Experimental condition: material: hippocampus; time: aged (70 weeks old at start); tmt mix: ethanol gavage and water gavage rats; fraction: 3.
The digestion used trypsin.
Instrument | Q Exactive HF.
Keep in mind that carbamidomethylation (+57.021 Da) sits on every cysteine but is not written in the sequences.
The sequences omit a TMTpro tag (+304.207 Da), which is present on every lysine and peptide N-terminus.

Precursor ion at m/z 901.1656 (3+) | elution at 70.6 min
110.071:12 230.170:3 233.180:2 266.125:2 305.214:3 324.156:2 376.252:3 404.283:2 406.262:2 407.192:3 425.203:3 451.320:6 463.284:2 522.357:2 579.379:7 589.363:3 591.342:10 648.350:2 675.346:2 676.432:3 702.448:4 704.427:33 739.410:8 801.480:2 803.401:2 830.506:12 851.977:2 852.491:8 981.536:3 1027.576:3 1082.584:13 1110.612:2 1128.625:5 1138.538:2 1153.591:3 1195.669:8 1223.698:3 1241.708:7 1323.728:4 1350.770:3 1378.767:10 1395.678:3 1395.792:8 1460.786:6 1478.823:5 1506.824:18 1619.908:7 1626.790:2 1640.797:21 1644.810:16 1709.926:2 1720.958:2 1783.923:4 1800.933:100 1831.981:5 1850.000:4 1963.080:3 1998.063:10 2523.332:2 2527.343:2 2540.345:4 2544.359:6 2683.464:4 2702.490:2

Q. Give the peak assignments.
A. 451.320 is y1, 522.357 is y2, 579.379 is y3, 739.410 is y4, 852.491 is y5, 981.536 is y6, 1082.584 is y7, 1195.669 is y8, 1323.728 is y9, 1460.786 is y10, 1998.063 is y15, 376.252 is b1, 463.284 is b2, 591.342 is b3, 704.427 is b4, 801.480 is b5, 1027.576 is b7, 1128.625 is b8, 1241.708 is b9, 1378.767 is b10, 1506.824 is b11, 1619.908 is b12, 1720.958 is b13, 1850.000 is b14, 1963.080 is b15, 1110.612 is b8-18, 1223.698 is b9-18, 851.977 is b13-18(2+), 1831.981 is b14-18, 676.432 is a4, 1350.770 is a10, 1478.823 is a11, 266.125 is int HQ, 324.156 is int PPE, 425.203 is int PPET, 675.346 is int PPETLH, 110.071 is imm H, 305.214 is intact tag

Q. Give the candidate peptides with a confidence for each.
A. ASQLPPETLHQITELCGAK
Certainty: 99%